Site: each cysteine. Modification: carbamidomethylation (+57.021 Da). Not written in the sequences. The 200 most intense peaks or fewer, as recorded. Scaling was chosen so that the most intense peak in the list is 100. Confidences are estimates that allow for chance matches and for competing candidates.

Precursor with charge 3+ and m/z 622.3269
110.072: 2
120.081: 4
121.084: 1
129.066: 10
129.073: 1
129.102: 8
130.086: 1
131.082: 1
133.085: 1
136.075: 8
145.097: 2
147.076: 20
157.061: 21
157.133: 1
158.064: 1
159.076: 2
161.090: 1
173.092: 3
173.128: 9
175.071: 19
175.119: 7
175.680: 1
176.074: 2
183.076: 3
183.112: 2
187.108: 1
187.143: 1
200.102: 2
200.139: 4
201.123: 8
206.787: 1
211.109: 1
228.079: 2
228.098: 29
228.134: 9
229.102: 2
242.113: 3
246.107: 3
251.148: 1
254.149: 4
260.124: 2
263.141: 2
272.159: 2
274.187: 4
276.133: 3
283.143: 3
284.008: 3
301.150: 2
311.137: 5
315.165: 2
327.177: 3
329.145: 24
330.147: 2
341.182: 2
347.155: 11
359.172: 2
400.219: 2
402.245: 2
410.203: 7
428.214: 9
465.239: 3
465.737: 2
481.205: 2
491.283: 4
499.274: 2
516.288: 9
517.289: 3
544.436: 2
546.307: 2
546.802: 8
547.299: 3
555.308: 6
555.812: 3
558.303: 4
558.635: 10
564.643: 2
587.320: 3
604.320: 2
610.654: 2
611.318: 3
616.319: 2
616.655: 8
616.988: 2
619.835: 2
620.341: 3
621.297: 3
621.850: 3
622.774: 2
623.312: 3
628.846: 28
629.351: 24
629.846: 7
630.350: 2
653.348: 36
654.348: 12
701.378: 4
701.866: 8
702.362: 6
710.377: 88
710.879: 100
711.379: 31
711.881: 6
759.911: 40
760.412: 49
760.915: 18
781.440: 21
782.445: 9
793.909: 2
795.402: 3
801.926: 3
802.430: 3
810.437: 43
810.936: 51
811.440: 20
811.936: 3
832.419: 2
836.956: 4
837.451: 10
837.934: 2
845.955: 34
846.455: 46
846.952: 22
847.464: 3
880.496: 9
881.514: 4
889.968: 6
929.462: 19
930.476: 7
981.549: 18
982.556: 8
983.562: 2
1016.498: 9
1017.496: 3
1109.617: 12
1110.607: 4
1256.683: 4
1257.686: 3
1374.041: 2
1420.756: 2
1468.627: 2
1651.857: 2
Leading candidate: SSATVYFQTVKHNNIR
Conf.: very strong, 99%
PTMs: none; Elemental formula: C82H129N25O25; Theoretical neutral mass: 1863.9591 Da; Precursor error: -0.1 ppm; Intensity explained: 84%; Protein match: Protein FAM83A (FAM83A, Q86UY5); Protein positions: 133-148; Measured neutral mass: 1863.959 Da; Residues whose order the peaks leave open: T9-V10, N14-I15
Fragment assignments: 175.119: y1 | 402.245: y3 | 516.288: y4 | 653.348: y5 | 327.177: y5 2+ | 781.440: y6 | 981.549: y8 | 491.283: y8 2+ | 1109.617: y9 | 555.308: y9 2+ | 1256.683: y10 | 628.846: y10 2+ | 710.377: y11 2+ | 759.911: y12 2+ | 810.437: y13 2+ | 845.955: y14 2+ | 175.071: b2 | 246.107: b3 | 347.155: b4 | 546.307: y9-H2O 2+ | 546.802: y9-NH3 2+ | 619.835: y10-H2O 2+ | 701.378: y11-H2O 2+ | 701.866: y11-NH3 2+ | 801.926: y13-NH3 2+ | 836.956: y14-H2O 2+ | 157.061: b2-H2O | 228.098: b3-H2O | 329.145: b4-H2O | 428.214: b5-H2O | 147.076: a2 | 616.319: precursor-H2O 3+ | 616.655: precursor-NH3 3+ | 131.082: int SA-CO | 145.097: int AT-CO | 159.076: int SA | 173.092: int AT | 173.128: int TV-CO | 183.112: int TV-H2O | 200.139: int NI-CO | 201.123: int TV | 228.134: int NI | 242.113: int SAT-H2O | 254.149: int ATV-H2O | 260.124: int SAT | 263.141: int VY | 272.159: int ATV | 276.133: int FQ | 283.143: int YF-CO | 311.137: int YF | 410.203: int VYF | 110.072: Imm-H | 120.081: Imm-F | 136.075: Imm-Y | 121.084: Imm-F isotope | 158.064: b2-H2O isotope | 176.074: b2 isotope | 229.102: b3-H2O isotope | 330.147: b4-H2O isotope | 517.289: y4 isotope | 547.299: y9-NH3 2+ isotope | 555.812: y9 2+ isotope | 616.988: precursor-NH3 3+ isotope | 629.351: y10 2+ isotope | 654.348: y5 isotope | 702.362: y11-NH3 2+ isotope | 710.879: y11 2+ isotope | 711.379: y11 2+ 2nd isotope | 711.881: y11 2+ 3rd isotope | 760.412: y12 2+ isotope | 760.915: y12 2+ 2nd isotope | 782.445: y6 isotope | 802.430: y13-NH3 2+ isotope | 810.936: y13 2+ isotope | 811.440: y13 2+ 2nd isotope | 811.936: y13 2+ 3rd isotope | 846.455: y14 2+ isotope | 846.952: y14 2+ 2nd isotope | 982.556: y8 isotope | 983.562: y8 2nd isotope | 1257.686: y10 isotope

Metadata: The analysed material came from Homo sapiens. Digestion of the proteins employed trypsin. The spectra were recorded with HCD fragmentation.